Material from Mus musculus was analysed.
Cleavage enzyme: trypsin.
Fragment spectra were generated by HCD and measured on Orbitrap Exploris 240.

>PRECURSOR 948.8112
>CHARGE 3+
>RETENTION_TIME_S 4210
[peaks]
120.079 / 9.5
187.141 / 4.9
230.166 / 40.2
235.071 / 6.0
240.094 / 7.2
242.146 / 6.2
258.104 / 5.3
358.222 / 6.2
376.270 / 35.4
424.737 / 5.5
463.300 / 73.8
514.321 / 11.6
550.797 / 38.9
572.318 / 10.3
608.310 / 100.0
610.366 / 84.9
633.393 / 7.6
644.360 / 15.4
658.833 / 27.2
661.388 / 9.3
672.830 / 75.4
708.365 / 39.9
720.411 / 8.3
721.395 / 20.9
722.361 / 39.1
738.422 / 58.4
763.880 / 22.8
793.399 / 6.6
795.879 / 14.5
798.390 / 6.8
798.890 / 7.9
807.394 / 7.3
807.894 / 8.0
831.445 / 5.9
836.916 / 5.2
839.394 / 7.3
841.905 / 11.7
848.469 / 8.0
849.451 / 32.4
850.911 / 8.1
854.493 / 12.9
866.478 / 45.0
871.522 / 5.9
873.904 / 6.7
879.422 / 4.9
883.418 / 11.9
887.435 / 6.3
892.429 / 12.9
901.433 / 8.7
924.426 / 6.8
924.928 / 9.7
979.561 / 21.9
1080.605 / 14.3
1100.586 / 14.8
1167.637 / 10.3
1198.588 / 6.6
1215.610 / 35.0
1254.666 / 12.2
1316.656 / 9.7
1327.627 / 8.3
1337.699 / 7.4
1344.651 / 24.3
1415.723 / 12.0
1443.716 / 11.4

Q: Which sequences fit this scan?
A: (tmt)-QRFPLGGDDEVM(ox)SSTLQQFSK(tmt)
Probability: 0.99

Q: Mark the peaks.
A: [(120.079, "imm F"), (230.166, "cleaved tag"), (235.071, "internal-M(ox)S"), (242.146, "internal-LQ"), (358.222, "b1"), (376.270, "y1"), (424.737, "y5-H2O^2"), (463.300, "y2"), (514.321, "b2"), (550.797, "b8^2"), (608.310, "b9^2"), (610.366, "y3"), (633.393, "a3"), (644.360, "b3-NH3"), (661.388, "b3"), (672.830, "b10^2"), (720.411, "y4-H2O"), (721.395, "y4-NH3"), (722.361, "b11^2"), (738.422, "y4"), (795.879, "b12^2"), (839.394, "b13^2"), (848.469, "y5-H2O"), (849.451, "y5-NH3"), (854.493, "b5-NH3"), (866.478, "y5"), (871.522, "b5"), (873.904, "b14-H2O^2"), (924.426, "b15-H2O^2"), (924.928, "b15-H2O^2 M+1"), (979.561, "y6"), (1080.605, "y7"), (1100.586, "b8"), (1167.637, "y8"), (1198.588, "b9-NH3"), (1215.610, "b9"), (1254.666, "y9"), (1316.656, "a10"), (1327.627, "b10-NH3"), (1337.699, "y10-CH4SO"), (1344.651, "b10"), (1415.723, "a11"), (1443.716, "b11")]

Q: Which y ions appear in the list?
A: y1, y2, y3, y4, y5, y6, y7, y8 and y9.